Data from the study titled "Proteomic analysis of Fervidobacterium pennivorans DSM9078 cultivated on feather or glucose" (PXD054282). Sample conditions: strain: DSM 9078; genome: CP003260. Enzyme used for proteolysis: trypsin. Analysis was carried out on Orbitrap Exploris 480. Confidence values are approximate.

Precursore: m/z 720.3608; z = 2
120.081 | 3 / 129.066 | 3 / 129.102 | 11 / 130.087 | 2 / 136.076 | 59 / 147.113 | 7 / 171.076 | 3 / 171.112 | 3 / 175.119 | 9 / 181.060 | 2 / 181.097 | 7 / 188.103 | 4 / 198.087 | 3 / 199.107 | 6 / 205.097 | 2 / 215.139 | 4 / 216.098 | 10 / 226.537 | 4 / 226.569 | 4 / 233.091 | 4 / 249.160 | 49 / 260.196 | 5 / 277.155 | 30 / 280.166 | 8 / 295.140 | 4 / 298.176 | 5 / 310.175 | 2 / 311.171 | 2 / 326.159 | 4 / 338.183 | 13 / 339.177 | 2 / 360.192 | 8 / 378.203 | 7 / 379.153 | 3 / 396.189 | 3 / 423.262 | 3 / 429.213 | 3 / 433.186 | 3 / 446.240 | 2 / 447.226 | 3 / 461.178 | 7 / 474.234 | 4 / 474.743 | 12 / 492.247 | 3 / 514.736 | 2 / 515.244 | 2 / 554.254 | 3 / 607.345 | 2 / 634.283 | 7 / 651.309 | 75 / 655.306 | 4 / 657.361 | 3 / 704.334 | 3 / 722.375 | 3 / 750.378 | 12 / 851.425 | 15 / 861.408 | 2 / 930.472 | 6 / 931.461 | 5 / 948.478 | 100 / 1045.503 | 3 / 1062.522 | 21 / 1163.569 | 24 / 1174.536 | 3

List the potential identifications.
YLTNPTVPSEYR (99%)

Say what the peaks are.
- y1, 175.119
- y2, 338.183
- y4, 554.254
- y5, 651.309
- y6, 750.378
- y7, 851.425
- y8, 948.478
- y8(2+), 474.743
- y9, 1062.522
- y10, 1163.569
- b2, 277.155
- b3, 378.203
- b4, 492.247
- y5-NH3, 634.283
- y8-H2O, 930.472
- y9-NH3, 1045.503
- b3-H2O, 360.192
- b4-H2O, 474.234
- a2, 249.160
- int(PT-CO), 171.112
- int(PT-H2O), 181.097
- int(TN-CO), 188.103
- int(TN-H2O), 198.087
- int(PT), 199.107
- int(LT), 215.139
- int(TN), 216.098
- int(PTV-H2O), 280.166
- int(PTV), 298.176
- imm Y, 136.076